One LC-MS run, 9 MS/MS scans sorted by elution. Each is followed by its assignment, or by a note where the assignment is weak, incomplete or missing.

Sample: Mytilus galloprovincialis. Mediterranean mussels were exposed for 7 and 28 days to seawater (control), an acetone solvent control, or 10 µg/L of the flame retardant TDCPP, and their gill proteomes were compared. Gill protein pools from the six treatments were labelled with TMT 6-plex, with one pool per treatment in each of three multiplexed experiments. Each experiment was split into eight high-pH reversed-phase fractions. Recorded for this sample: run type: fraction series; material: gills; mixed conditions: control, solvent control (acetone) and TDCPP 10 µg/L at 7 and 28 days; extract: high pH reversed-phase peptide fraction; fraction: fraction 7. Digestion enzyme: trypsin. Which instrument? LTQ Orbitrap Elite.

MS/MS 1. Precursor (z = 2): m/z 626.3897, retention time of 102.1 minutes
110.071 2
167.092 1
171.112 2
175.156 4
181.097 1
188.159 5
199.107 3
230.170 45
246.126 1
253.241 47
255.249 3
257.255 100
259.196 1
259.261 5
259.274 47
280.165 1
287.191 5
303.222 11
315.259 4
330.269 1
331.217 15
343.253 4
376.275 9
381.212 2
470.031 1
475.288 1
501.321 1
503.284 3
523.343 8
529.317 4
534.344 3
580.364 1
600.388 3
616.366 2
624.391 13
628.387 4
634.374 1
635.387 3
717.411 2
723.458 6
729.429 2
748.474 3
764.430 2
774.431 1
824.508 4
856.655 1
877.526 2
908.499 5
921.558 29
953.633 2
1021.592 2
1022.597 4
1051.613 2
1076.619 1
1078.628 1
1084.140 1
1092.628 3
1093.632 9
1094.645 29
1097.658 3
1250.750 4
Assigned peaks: {"cleaved tag": 230.170, "a1": 315.259, "b1": 343.253, "y1": 376.275, "a2": 475.288, "b2": 503.284, "y3": 534.344, "b3": 616.366, "y4": 635.387, "b4": 717.411, "y5": 748.474, "b5": 774.431, "y6": 908.499, "p": 1250.750}
Assignment: (+229.16)-LC(+57.02)LTGTK(+229.16) at M+1 (highly likely, 85%)

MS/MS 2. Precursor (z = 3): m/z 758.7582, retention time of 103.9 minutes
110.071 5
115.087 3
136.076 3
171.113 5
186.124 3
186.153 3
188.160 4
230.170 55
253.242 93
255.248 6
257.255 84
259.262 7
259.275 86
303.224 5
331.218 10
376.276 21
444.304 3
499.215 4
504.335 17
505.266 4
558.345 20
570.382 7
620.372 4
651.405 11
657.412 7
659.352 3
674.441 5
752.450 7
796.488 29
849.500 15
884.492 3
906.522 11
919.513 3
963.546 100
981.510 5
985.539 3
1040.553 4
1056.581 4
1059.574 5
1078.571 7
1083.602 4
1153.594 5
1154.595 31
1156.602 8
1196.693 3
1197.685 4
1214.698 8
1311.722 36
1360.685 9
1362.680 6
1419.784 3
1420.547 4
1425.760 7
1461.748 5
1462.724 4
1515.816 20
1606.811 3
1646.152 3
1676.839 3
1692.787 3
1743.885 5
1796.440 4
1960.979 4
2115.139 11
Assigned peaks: {"cleaved tag": 230.170, "a1": 303.224, "b1": 331.218, "y1": 376.276, "b2": 444.304, "int PTANN(+0.98)": 499.215, "y2": 504.335, "b3": 558.345, "y3": 651.405, "b4": 657.412, "y4": 752.450, "b5-NH3": 796.488, "y5": 849.500, "y6": 906.522, "y7": 963.546, "y8": 1078.571, "b9": 1196.693, "b10": 1311.722, "b12": 1425.760, "y12": 1461.748}
Assignment: (+229.16)-TINVRPTANN(+0.98)GGPTFQK(+229.16) (almost certain, 99%)

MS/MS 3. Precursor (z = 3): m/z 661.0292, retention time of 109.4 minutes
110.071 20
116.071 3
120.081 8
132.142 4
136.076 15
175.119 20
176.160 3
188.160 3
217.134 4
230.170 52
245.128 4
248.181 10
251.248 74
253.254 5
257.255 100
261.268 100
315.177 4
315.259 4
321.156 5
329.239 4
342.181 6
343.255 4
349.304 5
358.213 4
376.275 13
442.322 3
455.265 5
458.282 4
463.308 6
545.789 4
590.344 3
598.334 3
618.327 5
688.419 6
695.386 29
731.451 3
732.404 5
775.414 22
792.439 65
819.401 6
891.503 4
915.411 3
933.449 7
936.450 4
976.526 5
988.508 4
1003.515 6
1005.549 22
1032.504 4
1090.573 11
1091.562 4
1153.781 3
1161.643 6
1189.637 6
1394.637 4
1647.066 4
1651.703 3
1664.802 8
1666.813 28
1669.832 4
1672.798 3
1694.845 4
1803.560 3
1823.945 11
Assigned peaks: {"imm(F)": 120.081, "imm(Y)": 136.076, "y1": 175.119, "cleaved tag": 230.170, "y2-NH3": 321.156, "int PPF": 342.181, "int PFL": 358.213, "int PPFL": 455.265, "b5++": 545.789, "y4": 598.334, "int PPFLY": 618.327, "y5": 695.386, "y6-NH3": 775.414, "y6": 792.439, "y7": 891.503, "b4": 976.526, "y8": 1005.549, "b5": 1090.573, "a6": 1161.643, "b6": 1189.637}
Assignment: (+229.16)-K(+229.16)NC(+57.02)DNVPPFLYR (almost certain, 99%)

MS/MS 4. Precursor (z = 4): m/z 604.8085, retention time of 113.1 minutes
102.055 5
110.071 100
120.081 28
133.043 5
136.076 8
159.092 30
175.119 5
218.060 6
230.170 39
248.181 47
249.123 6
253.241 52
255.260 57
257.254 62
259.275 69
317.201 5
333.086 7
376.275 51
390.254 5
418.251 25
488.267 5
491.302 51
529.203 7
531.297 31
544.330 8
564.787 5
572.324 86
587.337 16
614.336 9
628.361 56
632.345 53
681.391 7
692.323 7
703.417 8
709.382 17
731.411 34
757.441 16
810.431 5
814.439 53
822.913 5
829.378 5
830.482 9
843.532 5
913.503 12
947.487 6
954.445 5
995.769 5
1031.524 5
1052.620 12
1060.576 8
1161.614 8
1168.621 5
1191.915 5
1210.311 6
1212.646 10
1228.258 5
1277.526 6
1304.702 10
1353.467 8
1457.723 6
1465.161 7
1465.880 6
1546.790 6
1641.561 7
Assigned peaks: {"imm(H)": 110.071, "imm(F)": 120.081, "imm(C(cam))": 133.043, "imm(W)": 159.092, "int GC(+57.02)": 218.060, "cleaved tag": 230.170, "int TF": 249.123, "b1": 317.201, "int N(+0.98)GC(+57.02)": 333.086, "y1": 376.275, "a2": 390.254, "b2": 418.251, "y2": 491.302, "a4": 544.330, "b4": 572.324, "y3": 628.361, "a5": 681.391, "b5": 709.382, "b6": 810.431, "y4": 814.439, "y5": 913.503, "y6": 1060.576, "y7": 1161.614}
Assignment: (+229.16)-STPGHTN(+0.98)GC(+57.02)LTFVWHDK(+229.16) (highly likely, 90%)

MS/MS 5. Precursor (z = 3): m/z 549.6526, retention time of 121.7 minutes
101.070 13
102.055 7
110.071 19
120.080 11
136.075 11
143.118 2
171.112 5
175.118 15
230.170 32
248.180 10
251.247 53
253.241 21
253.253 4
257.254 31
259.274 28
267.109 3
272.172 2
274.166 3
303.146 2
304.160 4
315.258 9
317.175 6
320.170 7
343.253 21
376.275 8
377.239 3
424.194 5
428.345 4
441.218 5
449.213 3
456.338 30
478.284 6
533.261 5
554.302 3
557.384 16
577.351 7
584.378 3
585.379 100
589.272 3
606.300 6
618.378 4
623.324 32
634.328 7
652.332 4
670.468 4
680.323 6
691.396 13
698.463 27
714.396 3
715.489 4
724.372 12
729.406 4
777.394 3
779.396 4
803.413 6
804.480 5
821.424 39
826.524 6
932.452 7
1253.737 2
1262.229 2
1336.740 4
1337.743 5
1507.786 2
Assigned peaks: {"imm(Q)": 101.070, "imm(E)": 102.055, "imm(H)": 110.071, "y1": 175.118, "cleaved tag": 230.170, "int HE": 267.109, "y2": 304.160, "a1": 315.258, "int S(-18.01)LH": 320.170, "b1": 343.253, "y3-NH3": 424.194, "a2": 428.345, "y3": 441.218, "int S(-18.01)LHE": 449.213, "b2": 456.338, "y4": 554.302, "a3": 557.384, "b3": 585.379, "y5-NH3": 606.300, "y5": 623.324, "a4": 670.468, "b4": 698.463, "y6": 724.372, "y7-H2O": 803.413, "y7": 821.424, "b5": 826.524, "y8-NH3": 932.452}
Assignment: (+229.16)-ILELQPTS(-18.01)LHER (highly likely, 90%)

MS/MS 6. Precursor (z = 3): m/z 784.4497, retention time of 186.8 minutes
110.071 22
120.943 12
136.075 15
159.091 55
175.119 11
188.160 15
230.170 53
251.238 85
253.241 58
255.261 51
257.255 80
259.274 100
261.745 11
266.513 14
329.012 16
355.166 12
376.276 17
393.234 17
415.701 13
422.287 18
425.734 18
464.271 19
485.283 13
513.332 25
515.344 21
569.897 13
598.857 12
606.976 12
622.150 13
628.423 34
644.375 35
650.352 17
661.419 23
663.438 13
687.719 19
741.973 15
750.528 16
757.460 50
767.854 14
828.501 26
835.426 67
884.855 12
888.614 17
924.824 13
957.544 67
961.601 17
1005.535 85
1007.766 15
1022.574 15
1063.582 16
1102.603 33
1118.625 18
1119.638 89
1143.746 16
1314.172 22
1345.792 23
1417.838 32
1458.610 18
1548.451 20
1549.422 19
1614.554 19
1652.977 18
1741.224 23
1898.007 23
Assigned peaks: {"imm(Y)": 136.075, "imm(W)": 159.091, "y1": 175.119, "cleaved tag": 230.170, "b1": 393.234, "b2": 464.271, "y2-NH3": 515.344, "b3": 650.352, "y3": 661.419, "b5": 835.426, "b7": 1005.535, "y6": 1022.574, "y7-NH3": 1102.603, "b8": 1118.625, "y7": 1119.638, "y9": 1345.792}
Assignment: (+229.16)-YAWQGVALLPFVDEK(+229.16)R at M+1 (almost certain, 99%)

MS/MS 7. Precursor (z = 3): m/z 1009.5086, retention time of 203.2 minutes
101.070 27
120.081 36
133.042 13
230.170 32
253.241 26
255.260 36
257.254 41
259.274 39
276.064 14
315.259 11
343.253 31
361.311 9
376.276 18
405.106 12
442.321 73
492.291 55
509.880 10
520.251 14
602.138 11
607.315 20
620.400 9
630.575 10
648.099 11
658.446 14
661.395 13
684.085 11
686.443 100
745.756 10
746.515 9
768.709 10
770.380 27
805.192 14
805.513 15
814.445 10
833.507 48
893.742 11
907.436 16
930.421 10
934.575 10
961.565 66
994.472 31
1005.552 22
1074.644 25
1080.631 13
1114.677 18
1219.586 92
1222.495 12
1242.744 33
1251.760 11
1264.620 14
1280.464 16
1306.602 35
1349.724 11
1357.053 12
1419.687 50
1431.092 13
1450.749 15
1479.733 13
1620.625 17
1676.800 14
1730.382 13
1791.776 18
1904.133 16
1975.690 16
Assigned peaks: {"imm(Q)": 101.070, "imm(F)": 120.081, "imm(C(cam))": 133.042, "cleaved tag": 230.170, "int C(+57.02)D": 276.064, "a1": 315.259, "b1": 343.253, "int C(+57.02)DE": 405.106, "b2": 442.321, "y4": 492.291, "int PFFQ": 520.251, "y5": 607.315, "a4": 658.446, "b4": 686.443, "y6": 770.380, "a5": 805.513, "b5": 833.507, "y7": 907.436, "b6": 961.565, "y8": 994.472, "b7": 1074.644, "y10": 1219.586, "y11": 1306.602, "b9": 1349.724, "y12": 1419.687, "y14": 1676.800}
Assignment: (+229.16)-IVPFFQLC(+57.02)DEQLSPQSHYDFGLR at M+1 (almost certain, 99%)

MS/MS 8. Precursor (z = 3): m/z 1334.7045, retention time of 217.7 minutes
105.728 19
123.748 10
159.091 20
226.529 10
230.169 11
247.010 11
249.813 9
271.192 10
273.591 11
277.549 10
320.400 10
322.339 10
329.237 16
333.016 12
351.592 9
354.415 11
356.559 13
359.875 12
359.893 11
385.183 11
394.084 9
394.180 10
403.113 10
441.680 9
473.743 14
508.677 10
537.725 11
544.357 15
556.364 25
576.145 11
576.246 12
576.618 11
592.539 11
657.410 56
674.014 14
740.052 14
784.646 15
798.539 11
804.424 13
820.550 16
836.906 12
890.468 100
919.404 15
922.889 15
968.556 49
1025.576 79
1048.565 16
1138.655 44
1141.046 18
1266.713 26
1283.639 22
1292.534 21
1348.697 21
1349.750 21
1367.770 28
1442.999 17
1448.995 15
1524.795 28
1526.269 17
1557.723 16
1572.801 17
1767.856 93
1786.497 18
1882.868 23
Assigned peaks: {"imm(W)": 159.091, "cleaved tag": 230.169, "b1": 329.237, "int PTW": 385.183, "int NAHA": 394.180, "b3": 556.364, "b4": 657.410, "y7-NH3": 804.424, "y8": 890.468, "b7": 968.556, "b8": 1025.576, "b9": 1138.655, "b10": 1266.713, "y12": 1283.639, "b11-H2O": 1349.750, "b11": 1367.770, "y14": 1524.795, "y17": 1767.856, "y18": 1882.868}
Assignment: (+229.16)-VVQTPVDGIQTPTWILAADGADIQNAHAS(-18.01)LSEIGFR (less likely, 20%); alternatively (+229.16)-VVQTPVDGIQTPTWILAADGADIQNAHASLS(-18.01)EIGFR (less likely, 15%)
Localization is not certain.

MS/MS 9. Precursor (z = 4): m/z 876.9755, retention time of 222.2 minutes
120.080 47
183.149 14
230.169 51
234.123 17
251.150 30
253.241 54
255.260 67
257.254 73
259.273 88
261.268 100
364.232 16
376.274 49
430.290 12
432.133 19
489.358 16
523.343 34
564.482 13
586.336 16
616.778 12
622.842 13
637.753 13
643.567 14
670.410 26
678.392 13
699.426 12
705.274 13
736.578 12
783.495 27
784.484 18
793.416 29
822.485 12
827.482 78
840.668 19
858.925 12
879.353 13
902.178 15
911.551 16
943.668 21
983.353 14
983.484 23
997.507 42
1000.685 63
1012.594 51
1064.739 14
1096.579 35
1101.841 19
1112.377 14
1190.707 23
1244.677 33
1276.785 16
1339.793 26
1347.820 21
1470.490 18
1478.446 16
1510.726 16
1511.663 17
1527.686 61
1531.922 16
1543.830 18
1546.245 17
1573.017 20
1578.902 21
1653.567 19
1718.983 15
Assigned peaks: {"imm(F)": 120.080, "cleaved tag": 230.169, "b2": 251.150, "b3": 364.232, "y1": 376.274, "int NDSD": 432.133, "b6": 678.392, "b7": 793.416, "y4": 943.668, "b9": 997.507, "y5": 1000.685, "b10": 1096.579, "y7": 1276.785, "y8": 1347.820, "b14": 1527.686}
Assignment: LHISNLDFGVNDSDIQELFAEFGPLK(+229.16)K(+229.16) (highly likely, 90%)